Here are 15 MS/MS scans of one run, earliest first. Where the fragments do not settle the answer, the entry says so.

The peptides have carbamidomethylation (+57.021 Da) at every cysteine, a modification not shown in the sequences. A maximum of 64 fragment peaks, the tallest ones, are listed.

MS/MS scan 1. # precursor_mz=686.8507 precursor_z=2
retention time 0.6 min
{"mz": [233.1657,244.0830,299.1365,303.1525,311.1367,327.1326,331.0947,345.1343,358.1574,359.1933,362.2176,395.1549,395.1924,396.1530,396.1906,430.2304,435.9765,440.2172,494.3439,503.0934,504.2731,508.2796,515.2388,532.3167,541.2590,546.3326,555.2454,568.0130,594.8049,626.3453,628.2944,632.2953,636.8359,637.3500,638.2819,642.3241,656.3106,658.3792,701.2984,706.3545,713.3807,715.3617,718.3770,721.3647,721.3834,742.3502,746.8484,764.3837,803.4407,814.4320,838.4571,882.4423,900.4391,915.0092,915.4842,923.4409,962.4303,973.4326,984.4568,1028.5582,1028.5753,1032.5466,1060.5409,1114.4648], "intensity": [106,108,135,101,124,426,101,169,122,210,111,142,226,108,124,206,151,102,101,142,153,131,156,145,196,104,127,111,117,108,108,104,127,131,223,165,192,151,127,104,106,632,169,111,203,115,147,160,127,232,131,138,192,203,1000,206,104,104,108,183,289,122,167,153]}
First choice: AGDTITVYYEIK - fairly high, 90%
Assigned peaks: 327.1326 [b4-H2O] | 345.1343 [b4] | 440.2172 [b5-H2O] | 541.2590 [b6-H2O] | 555.2454 [int. VYYE] | 642.3241 [y11-H2O(2+)] | 715.3617 [y5] | 814.4320 [y6] | 915.4842 [y7] | 984.4568 [b9] | 1028.5582 [y8]

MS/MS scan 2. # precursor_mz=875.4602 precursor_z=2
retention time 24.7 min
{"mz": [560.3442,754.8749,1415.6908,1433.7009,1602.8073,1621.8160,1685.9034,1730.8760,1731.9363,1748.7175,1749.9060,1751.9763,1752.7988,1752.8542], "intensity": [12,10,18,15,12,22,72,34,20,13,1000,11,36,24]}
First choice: KIM[+15.9949]SEANAESIKDLGK - fairly high, 90%
Assigned peaks: 560.3442 [y5] | 754.8749 [y14(2+)] | 1415.6908 [b13-H2O] | 1433.7009 [b13] | 1621.8160 [y15] | 1749.9060 [p]

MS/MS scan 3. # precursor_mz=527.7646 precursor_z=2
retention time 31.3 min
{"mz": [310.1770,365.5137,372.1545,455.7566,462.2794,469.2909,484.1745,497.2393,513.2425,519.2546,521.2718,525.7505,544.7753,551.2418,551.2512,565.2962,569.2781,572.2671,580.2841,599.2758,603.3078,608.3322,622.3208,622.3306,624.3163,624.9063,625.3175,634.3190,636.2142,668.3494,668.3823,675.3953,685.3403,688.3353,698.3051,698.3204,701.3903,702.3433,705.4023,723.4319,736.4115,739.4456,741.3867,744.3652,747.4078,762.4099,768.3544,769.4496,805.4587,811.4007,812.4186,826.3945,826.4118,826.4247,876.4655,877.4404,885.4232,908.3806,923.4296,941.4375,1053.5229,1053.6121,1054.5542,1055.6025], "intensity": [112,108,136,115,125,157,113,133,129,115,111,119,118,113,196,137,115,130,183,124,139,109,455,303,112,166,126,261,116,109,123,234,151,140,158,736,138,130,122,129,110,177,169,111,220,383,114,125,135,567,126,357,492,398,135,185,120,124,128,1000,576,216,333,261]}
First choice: IDGFGSM[+15.9949]ALK - fairly high, 90%
Assigned peaks: 519.2546 [p-NH3(2+)] | 565.2962 [y5] | 622.3208 [y6] | 762.4099 [y8-CH4SO] | 826.4118 [y8] | 877.4404 [y9-CH4SO] | 923.4296 [y9-H2O] | 941.4375 [y9]

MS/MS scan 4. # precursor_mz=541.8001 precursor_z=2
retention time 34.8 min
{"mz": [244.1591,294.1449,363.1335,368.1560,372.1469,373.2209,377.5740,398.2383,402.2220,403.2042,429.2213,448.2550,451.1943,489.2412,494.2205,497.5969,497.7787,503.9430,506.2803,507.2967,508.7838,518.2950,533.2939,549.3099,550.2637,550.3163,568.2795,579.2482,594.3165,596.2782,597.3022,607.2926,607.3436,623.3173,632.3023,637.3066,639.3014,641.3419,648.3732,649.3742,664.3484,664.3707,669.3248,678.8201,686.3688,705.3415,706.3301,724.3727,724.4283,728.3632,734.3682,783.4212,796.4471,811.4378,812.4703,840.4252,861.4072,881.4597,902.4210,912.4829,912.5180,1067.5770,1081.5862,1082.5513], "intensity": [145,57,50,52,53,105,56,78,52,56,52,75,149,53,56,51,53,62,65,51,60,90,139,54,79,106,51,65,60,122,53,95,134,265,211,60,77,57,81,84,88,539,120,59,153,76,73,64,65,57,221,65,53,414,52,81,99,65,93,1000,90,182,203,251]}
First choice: AVTFGYTVPK - high, 99%
Assigned peaks: 506.2803 [y9(2+)] | 533.2939 [p-NH3(2+)] | 607.3436 [y5] | 664.3707 [y6] | 811.4378 [y7] | 912.4829 [y8]

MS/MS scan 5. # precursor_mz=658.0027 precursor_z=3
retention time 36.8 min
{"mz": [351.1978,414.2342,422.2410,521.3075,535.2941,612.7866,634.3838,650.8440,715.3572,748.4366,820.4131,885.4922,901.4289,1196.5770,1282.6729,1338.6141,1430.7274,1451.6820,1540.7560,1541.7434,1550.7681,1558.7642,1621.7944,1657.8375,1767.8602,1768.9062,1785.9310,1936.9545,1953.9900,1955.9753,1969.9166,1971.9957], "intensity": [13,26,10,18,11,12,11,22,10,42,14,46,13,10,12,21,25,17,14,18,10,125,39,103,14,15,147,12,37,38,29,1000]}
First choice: GEKVEETQWHNLVAFGK - high, 99%
Assigned peaks: 351.1978 [y3] | 414.2342 [b4] | 422.2410 [y4] | 521.3075 [y5] | 612.7866 [b10(2+)] | 634.3838 [y6] | 650.8440 [y11(2+)] | 715.3572 [y12(2+)] | 748.4366 [y7] | 820.4131 [y14-H2O(2+)] | 885.4922 [y8] | 901.4289 [b8] | 1282.6729 [y11-H2O] | 1338.6141 [b11] | 1451.6820 [b12] | 1540.7560 [y13-H2O] | 1541.7434 [y13-NH3] | 1550.7681 [b13] | 1558.7642 [y13] | 1621.7944 [b14] | 1657.8375 [y14] | 1768.9062 [y15-NH3] | 1785.9310 [y15] | 1971.9957 [p]

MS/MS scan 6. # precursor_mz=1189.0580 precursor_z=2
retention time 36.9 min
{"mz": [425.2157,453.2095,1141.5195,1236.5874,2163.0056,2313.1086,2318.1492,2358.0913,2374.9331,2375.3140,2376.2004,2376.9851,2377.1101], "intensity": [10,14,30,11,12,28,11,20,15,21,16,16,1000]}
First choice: VDTHVYSGYTIPSNYDSM[+15.9949]IAK - low, 60% / something unlisted - low, 40%
Assigned peaks: 425.2157 [a4] | 453.2095 [b4] | 1141.5195 [y10] | 1236.5874 [b11] | 2163.0056 [y19] | 2377.1101 [p]

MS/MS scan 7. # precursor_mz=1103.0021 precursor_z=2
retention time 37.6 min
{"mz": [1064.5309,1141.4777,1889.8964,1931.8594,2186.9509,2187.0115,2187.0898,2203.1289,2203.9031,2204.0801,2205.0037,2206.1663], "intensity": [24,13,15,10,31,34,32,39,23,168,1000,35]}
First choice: AEDWSIMNGHPISQEYAEK - low, 60% / something unlisted - low, 40%
Assigned peaks: 1064.5309 [y9] | 1141.4777 [b10] | 1889.8964 [y16] | 2205.0037 [p]

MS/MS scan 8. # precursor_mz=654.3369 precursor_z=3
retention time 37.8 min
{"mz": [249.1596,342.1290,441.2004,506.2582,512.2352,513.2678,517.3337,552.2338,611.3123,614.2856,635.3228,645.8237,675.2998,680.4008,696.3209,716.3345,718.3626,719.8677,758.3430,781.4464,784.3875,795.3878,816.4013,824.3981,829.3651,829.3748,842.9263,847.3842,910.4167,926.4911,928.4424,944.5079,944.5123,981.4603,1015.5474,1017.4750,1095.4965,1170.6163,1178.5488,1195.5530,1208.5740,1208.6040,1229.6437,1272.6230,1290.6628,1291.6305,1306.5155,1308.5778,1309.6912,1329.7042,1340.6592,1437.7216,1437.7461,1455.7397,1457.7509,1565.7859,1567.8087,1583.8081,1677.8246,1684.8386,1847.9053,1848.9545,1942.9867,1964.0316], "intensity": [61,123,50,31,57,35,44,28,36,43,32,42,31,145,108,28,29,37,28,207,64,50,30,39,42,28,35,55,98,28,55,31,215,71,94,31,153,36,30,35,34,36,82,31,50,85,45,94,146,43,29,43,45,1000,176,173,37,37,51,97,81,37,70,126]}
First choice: LYTQPEDVAYTYEKLK - high, 99%
Assigned peaks: 249.1596 [a2] | 342.1290 [int. PED] | 441.2004 [int. PEDV] | 506.2582 [b4] | 512.2352 [int. PEDVA] | 517.3337 [y4] | 675.2998 [int. PEDVAY] | 680.4008 [y5] | 719.8677 [y12-NH3(2+)] | 781.4464 [y6] | 829.3748 [b7-H2O] | 842.9263 [y14(2+)] | 847.3842 [b7] | 926.4911 [y7-H2O] | 928.4424 [b8-H2O] | 944.5079 [y7] | 1015.5474 [y8] | 1229.6437 [y10] | 1340.6592 [y11-H2O] | 1437.7216 [y12-H2O] | 1455.7397 [y12] | 1565.7859 [y13-H2O] | 1583.8081 [y13] | 1684.8386 [y14] | 1847.9053 [y15]

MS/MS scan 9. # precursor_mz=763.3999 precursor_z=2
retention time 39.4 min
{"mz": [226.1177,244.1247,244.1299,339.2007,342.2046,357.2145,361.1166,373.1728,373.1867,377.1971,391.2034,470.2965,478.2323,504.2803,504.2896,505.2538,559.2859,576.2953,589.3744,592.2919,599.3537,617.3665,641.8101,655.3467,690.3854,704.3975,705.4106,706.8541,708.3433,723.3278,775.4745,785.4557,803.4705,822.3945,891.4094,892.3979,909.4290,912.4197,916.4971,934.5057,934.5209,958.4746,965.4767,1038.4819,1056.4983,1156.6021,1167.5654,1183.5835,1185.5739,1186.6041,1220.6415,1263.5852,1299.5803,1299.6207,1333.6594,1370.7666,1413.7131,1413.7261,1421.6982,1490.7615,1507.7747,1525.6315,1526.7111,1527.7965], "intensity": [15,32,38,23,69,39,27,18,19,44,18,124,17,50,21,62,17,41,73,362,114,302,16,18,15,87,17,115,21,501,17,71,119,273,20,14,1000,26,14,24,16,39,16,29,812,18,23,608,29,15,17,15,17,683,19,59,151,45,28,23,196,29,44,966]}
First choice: ILDKFSVMSQAMR - high, 99%
Assigned peaks: 244.1299 [int. DK] | 342.2046 [b3] | 357.2145 [int. LDK] | 377.1971 [y3] | 470.2965 [b4] | 478.2323 [int. DKFS] | 504.2803 [int. LDKF] | 505.2538 [y4] | 589.3744 [a5] | 592.2919 [y5] | 599.3537 [b5-H2O] | 617.3665 [b5] | 641.8101 [y11-NH3(2+)] | 704.3975 [b6] | 706.8541 [y12(2+)] | 723.3278 [y6] | 775.4745 [a7] | 785.4557 [b7-H2O] | 803.4705 [b7] | 822.3945 [y7] | 891.4094 [y8-H2O] | 892.3979 [y8-NH3] | 909.4290 [y8] | 916.4971 [b8-H2O] | 934.5057 [b8] | 1038.4819 [y9-H2O] | 1056.4983 [y9] | 1167.5654 [y10-NH3] | 1220.6415 [b11] | 1299.6207 [y11] | 1333.6594 [b12-H2O]

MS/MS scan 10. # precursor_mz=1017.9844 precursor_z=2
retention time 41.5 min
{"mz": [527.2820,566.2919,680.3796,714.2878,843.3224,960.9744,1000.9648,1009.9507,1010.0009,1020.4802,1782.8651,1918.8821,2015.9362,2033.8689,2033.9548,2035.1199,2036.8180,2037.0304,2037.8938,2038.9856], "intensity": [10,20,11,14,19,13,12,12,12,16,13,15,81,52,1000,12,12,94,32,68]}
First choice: DHFDAQENQASILANFSK - low, 60% / something unlisted - low, 40%
Assigned peaks: 566.2919 [y5] | 714.2878 [b6] | 843.3224 [b7] | 1782.8651 [y16]

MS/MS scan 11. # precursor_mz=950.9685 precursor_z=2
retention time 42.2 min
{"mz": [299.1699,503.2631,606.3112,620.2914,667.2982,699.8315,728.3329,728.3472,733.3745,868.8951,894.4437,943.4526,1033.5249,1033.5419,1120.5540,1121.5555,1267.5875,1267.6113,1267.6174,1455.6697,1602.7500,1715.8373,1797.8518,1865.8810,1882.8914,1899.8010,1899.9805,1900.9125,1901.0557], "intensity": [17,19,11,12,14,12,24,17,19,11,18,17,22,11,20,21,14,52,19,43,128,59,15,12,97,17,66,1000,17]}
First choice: NAIFGMFSGDKINETEK - high, 99%
Assigned peaks: 299.1699 [b3] | 503.2631 [b5] | 620.2914 [y5] | 699.8315 [y12(2+)] | 728.3472 [y13(2+)] | 733.3745 [y6] | 868.8951 [b16-H2O(2+)] | 1033.5249 [y9] | 1120.5540 [y10] | 1121.5555 [y10 13C] | 1267.6174 [y11] | 1455.6697 [y13] | 1602.7500 [y14] | 1715.8373 [y15] | 1900.9125 [p]

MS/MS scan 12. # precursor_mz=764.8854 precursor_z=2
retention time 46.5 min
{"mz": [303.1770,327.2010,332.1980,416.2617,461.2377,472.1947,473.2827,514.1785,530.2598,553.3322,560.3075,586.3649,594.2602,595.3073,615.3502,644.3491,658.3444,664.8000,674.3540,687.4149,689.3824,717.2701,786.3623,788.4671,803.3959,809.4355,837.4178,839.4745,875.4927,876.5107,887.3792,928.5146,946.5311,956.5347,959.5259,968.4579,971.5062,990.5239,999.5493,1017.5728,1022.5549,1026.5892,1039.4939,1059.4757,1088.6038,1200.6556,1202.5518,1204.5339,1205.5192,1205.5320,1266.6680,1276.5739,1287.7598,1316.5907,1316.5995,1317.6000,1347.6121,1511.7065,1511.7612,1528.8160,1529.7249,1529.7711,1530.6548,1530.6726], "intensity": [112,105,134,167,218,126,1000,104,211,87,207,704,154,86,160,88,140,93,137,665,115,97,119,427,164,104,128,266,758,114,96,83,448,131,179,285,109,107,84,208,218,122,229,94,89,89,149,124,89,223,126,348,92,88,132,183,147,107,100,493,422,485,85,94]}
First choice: LVNYAMM[+15.9949]DALFPK - fairly high, 90%
Assigned peaks: 327.2010 [b3] | 837.4178 [y7] | 968.4579 [y8] | 1039.4939 [y9] | 1202.5518 [y10] | 1316.5995 [y11] | 1317.6000 [y11 13C]

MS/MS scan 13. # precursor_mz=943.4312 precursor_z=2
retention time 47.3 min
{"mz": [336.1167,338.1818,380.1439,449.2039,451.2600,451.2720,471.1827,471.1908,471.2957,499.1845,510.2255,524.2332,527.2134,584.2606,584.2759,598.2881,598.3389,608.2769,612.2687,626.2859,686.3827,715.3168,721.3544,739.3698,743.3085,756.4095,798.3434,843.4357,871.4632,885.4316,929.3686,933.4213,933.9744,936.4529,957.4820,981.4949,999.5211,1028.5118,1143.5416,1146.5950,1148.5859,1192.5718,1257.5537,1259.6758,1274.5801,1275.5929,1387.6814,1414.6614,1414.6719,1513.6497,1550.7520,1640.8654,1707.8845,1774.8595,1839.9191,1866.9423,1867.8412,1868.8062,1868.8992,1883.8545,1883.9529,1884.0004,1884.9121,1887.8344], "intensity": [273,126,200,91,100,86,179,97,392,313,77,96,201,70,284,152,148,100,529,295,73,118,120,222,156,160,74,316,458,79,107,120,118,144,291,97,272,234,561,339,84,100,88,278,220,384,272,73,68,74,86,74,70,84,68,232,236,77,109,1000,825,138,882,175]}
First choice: GYDYIMDANSSAFIYR - high, 99%
Assigned peaks: 336.1167 [b3] | 338.1818 [y2] | 451.2720 [y3] | 471.1908 [a4] | 499.1845 [b4] | 584.2759 [a5] | 598.3389 [y4] | 612.2687 [b5] | 715.3168 [a6] | 739.3698 [y6-NH3] | 743.3085 [b6] | 756.4095 [y6] | 843.4357 [y7] | 929.3686 [b8] | 957.4820 [y8] | 1028.5118 [y9] | 1143.5416 [y10] | 1257.5537 [y11-NH3] | 1274.5801 [y11] | 1387.6814 [y12] | 1550.7520 [y13]
Likely interfering peptide: TYDFVLFQGQNTPVQK (2+), giving 380.1439 [b3] | 471.2957 [y4] | 527.2134 [b4] | 626.2859 [b5] | 686.3827 [y6] | 871.4632 [y8] | 999.5211 [y9] | 1146.5950 [y10] | 1259.6758 [y11] | 1414.6719 [b12]

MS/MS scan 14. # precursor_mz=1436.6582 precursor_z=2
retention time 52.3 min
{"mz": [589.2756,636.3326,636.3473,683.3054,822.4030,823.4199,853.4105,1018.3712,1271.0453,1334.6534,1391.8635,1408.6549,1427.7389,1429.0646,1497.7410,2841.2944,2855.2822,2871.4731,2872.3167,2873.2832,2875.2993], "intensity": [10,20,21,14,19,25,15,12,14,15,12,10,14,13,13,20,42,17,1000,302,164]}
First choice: LYNEYGLNSQSSM[+15.9949]VSDVFGESINFR - low, 60% / something unlisted - low, 40%
Assigned peaks: 636.3473 [y5] | 683.3054 [b5] | 822.4030 [y7] | 853.4105 [b7] | 2872.3167 [p]

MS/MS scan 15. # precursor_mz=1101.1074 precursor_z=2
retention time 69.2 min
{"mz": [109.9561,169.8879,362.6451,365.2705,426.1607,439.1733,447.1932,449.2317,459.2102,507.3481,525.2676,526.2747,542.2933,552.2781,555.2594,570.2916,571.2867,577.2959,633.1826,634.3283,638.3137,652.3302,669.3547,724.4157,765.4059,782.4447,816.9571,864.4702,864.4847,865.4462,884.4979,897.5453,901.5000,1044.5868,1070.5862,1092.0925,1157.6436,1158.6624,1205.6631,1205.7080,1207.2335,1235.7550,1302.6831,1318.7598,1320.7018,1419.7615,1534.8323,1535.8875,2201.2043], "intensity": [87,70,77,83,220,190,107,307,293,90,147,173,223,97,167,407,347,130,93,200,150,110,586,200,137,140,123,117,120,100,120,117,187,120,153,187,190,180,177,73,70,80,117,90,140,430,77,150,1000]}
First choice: NNDLLVIVYNFIDILSHAK - fairly high, 90%
Assigned peaks: 542.2933 [a5] | 552.2781 [b5-H2O] | 570.2916 [b5] | 652.3302 [b6-NH3] | 669.3547 [b6] | 765.4059 [b7-NH3] | 782.4447 [b7] | 864.4847 [b8-NH3] | 1044.5868 [b9] | 1092.0925 [p-H2O(2+)] | 1157.6436 [y10] | 1302.6831 [y11-H2O] | 1320.7018 [y11] | 1419.7615 [y12] | 2201.2043 [p]

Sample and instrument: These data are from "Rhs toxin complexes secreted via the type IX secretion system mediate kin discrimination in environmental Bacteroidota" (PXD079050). Species of origin: Chryseobacterium nematophagum. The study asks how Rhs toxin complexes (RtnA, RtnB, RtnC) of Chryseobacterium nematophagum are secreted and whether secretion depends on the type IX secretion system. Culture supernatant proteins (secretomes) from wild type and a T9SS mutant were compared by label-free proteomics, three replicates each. Proteolysis was carried out with trypsin. Instrument = timsTOF HT.